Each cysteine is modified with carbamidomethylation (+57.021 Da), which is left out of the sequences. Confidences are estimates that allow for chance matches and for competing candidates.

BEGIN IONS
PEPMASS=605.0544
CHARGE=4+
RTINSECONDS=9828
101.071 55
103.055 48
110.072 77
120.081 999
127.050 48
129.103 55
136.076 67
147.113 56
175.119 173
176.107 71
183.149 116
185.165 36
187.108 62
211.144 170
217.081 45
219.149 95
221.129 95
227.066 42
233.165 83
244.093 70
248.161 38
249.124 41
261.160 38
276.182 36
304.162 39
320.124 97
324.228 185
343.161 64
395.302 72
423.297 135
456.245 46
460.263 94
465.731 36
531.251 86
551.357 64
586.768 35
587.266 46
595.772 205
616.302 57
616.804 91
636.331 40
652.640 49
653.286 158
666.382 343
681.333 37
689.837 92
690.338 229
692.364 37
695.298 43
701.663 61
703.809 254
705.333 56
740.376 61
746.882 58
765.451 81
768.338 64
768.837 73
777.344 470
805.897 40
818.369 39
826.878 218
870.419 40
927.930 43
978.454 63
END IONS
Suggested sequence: PLLVQDVVFTDEMAHFDRER
Estimated confidence: firm
PTMs: none; Elemental formula: C107H165N29O33S; Monoisotopic mass: 2416.1845 Da; Precursor error: +1.6 ppm; Intensity explained: 72%; Backbone bonds with an ion: 15 of 19; Protein: Catalase (CAT, P04040); Residues: 49-68; Protein's organism: Homo sapiens; Measured neutral mass: 2416.188 Da
Fragment annotation: 120.08 -> F immonium | 777.34 -> y12^2 | 666.38 -> b6 | 703.81 -> y11^2 | 826.88 -> y13^2 | 595.77 -> y9^2 | 324.23 -> b3 | 175.12 -> y1 | 211.14 -> b2 | 653.29 -> y10^2 | 423.30 -> b4 | 183.15 -> a2 | 221.13 -> int FT-CO | 460.26 -> y3 | 531.25 -> y8^2 | 765.45 -> b7 | 110.07 -> H immonium | 768.84 -> y12-NH3^2 | 395.30 -> a4 | 244.09 -> int QD | 768.34 -> y12-H2O^2 | 551.36 -> b5 | 343.16 -> int VQD | 705.33 -> y5-NH3 | 101.07 -> Q immonium | 587.27 -> y9-H2O^2 M+1 | 456.25 -> int LVQD | 217.08 -> int TD | 695.30 -> y11-NH3^2 | 249.12 -> int FT | 304.16 -> y2 | 818.37 -> y13-NH3^2 | 465.73 -> y7^2 | 586.77 -> y9-H2O^2

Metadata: The origin of the sample is Homo sapiens. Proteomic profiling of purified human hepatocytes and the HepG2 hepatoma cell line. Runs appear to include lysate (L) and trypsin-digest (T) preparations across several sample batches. Experimental condition: method: Q Exactive, LC-MS/MS. Fragment ions were generated by HCD.